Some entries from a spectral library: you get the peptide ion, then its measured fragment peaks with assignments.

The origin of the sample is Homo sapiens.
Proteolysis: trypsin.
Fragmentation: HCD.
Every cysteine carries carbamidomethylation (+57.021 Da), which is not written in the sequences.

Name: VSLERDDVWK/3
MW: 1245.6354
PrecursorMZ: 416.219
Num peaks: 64
101.071 5
102.055 17 Imm-E
104.053 4
110.072 9
120.081 21
129.102 34 y1-H2O
130.065 7
130.086 16 y1-NH3
132.081 2
136.076 43
137.116 41
141.101 2
143.118 12
144.081 5
147.112 32 y1
152.070 3
155.127 10
157.134 2
159.078 3
159.091 39 Imm-W
159.112 19 a2
170.060 8
171.113 8
173.128 16
175.118 7
183.113 5
185.127 12
185.165 6
187.087 4
187.107 12 b2
199.180 9
200.139 14
201.123 12
216.122 10
228.134 11
233.164 2
234.655 9
249.159 5
258.143 4
333.192 14 y2
432.262 6 y3
445.996 5
474.233 7 y7²⁺
530.774 35 y8²⁺
557.640 2
565.283 5 y9-H2O²⁺
566.286 5
570.258 3
574.290 100 y9²⁺
579.282 2
594.985 3
606.279 6
629.281 6
634.339 5
700.284 4
716.321 22
721.305 9
728.350 5
805.424 2
815.386 25 b7
841.419 2
914.434 5
973.471 6
1001.471 17
Certainty: 0.99

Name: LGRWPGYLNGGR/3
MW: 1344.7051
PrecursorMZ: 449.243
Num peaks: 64
110.072 16
112.087 3 Imm-R-NH3
115.087 3
130.065 3
136.076 37 Imm-Y
149.045 3
159.091 3 Imm-W
167.055 4
169.052 3
175.119 11 y1
208.953 5
210.950 9
232.140 3 y2
282.996 4
289.162 37 y3
291.679 3
304.269 9
318.922 3
320.919 11
322.916 5
327.214 4 b3
334.187 4 b6²⁺
345.010 4
361.024 27
363.021 63
368.015 3
369.011 3
369.152 4
372.987 2
386.177 17 y4-NH3
401.721 48
402.245 11
403.204 100 y4
414.173 10
415.718 14 b7²⁺
420.229 3
431.086 3
432.884 13
433.083 17
439.777 4
458.263 9
467.838 12
469.267 3
513.293 3 b4
516.288 55 y5
527.329 9
554.282 3
588.307 3 y10²⁺
588.346 3
608.304 3 y11-NH3²⁺
616.817 23 y11²⁺
626.398 3
667.367 30 b6
679.351 12 y6
690.787 2
717.346 3
736.374 4 y7
751.403 2
761.400 3
761.440 5
779.578 3
802.436 16 a7
830.431 62 b7
1035.412 2
Certainty: 0.99

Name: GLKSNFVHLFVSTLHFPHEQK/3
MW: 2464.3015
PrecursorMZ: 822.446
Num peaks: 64
110.073 41 Imm-H
120.082 15 Imm-F
129.104 100 y1-H2O
136.077 29
143.120 21 a2
147.115 11 y1
171.115 9 b2
207.114 15
235.111 10
235.122 10 PH internal
251.153 9 HL internal
258.147 14 y2-NH3
275.174 11 y2
364.166 9 PHE internal
386.206 9 y3-H2O
386.246 9 b4
442.248 31 b8²⁺
461.735 10 y7²⁺
498.790 19 b9²⁺
513.278 8
541.280 16 y4
558.323 8
572.328 22 b10²⁺
585.289 11
621.862 9 b11²⁺
622.358 12 b11²⁺ M+1
624.320 40
638.332 83 y5
698.373 14
705.849 17
706.360 14
723.383 8
735.391 13 y12²⁺
746.426 18 b7
765.743 23 y19³⁺
785.405 33 y6
811.101 12
816.779 16 prec-NH3³⁺
840.972 13 b15²⁺
845.445 11
860.464 21 y14²⁺
883.491 11 b8
892.489 12
910.003 9 y15²⁺
914.507 9 b16²⁺
922.465 36 y7
996.581 10 b9
1021.534 9
1031.554 8 b18²⁺
1035.557 10 y8
1040.562 10 y17²⁺
1041.051 16
1075.560 10 y18-NH3²⁺
1084.071 44 y18²⁺
1096.594 8
1136.603 10 y9
1148.121 9 y19²⁺
1148.612 18
1223.624 27 y10
1247.631 43
1322.698 15 y11
1323.678 13
1469.766 22 y12
1543.889 8 b14
Certainty: 0.99

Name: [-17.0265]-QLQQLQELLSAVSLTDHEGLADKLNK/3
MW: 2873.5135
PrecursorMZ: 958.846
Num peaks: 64
101.071 43 Imm-Q
110.071 15 Imm-H
120.081 61
129.066 8
129.102 20 y1-H2O
133.086 25
136.076 21
137.116 12
173.129 9
177.112 10
183.149 8
185.128 12 LA internal
197.128 19 a2
225.123 18 b2
226.119 8
240.097 15
242.150 19 LQ internal
257.124 30 QQ internal
261.156 10 y2
325.188 11 a3
353.181 100 b3
358.181 11
370.208 33 LQQ internal
371.191 8 LQE internal
453.247 7 a4
464.214 9 b4-NH3
471.263 29
481.240 90 b4
489.308 13
502.335 13 y4
594.324 40 b5
595.320 19
770.898 12 y14²⁺
820.428 9 y15²⁺
820.952 8
851.426 20 b7
855.957 10 y16²⁺
856.459 13 y16²⁺ M+1
878.474 18
899.471 40 y17²⁺
923.452 8
927.508 8
947.501 8
949.530 9
953.495 10
956.015 34 y18²⁺
960.545 25
964.510 9 b8
1012.553 28 y19²⁺
1014.069 8
1068.570 11 y20-NH3²⁺
1077.081 31 y20²⁺
1077.576 47 y20²⁺ M+1
1084.567 7
1124.604 9 y10
1132.091 10 y21-H2O²⁺
1132.593 33 y21-NH3²⁺
1141.100 43 y21²⁺
1197.654 29 y22²⁺
1253.166 9 y23-NH3²⁺
1262.193 12
1262.667 9
1340.688 7 y12
1540.785 9 y14
Certainty: 0.99